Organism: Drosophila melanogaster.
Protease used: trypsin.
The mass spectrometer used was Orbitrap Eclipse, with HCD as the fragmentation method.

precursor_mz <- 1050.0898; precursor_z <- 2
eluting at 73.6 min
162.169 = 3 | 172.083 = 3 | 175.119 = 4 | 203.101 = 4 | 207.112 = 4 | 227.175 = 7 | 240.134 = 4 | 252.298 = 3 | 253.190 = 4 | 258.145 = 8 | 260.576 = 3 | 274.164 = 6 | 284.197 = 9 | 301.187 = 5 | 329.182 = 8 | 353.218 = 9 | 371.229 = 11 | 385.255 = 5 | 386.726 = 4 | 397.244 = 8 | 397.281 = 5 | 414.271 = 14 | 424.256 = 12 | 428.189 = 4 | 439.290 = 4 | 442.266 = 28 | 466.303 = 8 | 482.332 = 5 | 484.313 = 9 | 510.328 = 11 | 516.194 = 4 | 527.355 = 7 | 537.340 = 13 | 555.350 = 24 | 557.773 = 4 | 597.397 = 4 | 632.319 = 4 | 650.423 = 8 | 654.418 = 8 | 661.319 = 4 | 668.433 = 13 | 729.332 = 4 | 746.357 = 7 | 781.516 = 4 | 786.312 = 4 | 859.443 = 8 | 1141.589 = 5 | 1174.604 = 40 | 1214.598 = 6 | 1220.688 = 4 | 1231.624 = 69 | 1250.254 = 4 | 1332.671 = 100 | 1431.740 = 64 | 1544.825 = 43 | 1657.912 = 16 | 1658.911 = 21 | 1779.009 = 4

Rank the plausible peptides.
#1 LASGLLLVTGPFALNSC(+57.02)PLR [99%]

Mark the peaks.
{"y1": 175.119, "int. LL": 227.175, "int. SGL-H2O": 240.134, "int. SGL": 258.145, "int. GLL": 284.197, "a4": 301.187, "b4": 329.182, "int. SGLL": 371.229, "y3": 385.255, "int. GLLL": 397.281, "a5": 414.271, "b5-H2O": 424.256, "b5": 442.266, "a6": 527.355, "b6-H2O": 537.340, "b6": 555.350, "y5": 632.319, "b7-H2O": 650.423, "b7": 668.433, "y6-NH3": 729.332, "y6": 746.357, "y7": 859.443, "y10": 1174.604, "y11-NH3": 1214.598, "y11": 1231.624, "y12": 1332.671, "y13": 1431.740, "y14": 1544.825, "y15": 1657.912, "y15 13C": 1658.911}

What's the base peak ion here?
The identity of the m/z 1332.671 peak is y12: the last 12 residues (TGPFALNSCPLR), charge 1+.

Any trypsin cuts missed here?
None present.